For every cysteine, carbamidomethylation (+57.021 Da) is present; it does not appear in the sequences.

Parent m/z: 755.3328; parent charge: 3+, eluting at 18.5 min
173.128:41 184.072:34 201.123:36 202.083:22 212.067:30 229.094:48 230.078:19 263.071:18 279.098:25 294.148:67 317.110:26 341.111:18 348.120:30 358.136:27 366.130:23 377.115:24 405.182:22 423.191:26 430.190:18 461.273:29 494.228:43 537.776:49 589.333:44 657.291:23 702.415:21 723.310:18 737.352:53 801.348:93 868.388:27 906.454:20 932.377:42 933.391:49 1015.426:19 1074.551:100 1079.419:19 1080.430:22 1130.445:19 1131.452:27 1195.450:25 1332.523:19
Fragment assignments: 212.067 b2-17 | 229.094 b2 | 341.111 b3-17 | 358.136 b3 | 461.273 y4 | 589.333 y5 | 702.415 y6
Hits:
* NNEMDEKNDDENNIQSNLK: 90%
Molecular formula: C88H142N28O40S; Monoisotopic mass: 2262.9659 Da; Intensity explained: 17%; Bonds covered: 5 of 18; Neutral mass: 2262.977 Da; Residues whose order the peaks leave open: M4-N13, S16-K19

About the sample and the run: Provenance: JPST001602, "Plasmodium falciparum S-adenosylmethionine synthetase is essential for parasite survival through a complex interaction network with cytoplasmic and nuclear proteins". The protease here was trypsin. Dissociation method: HCD.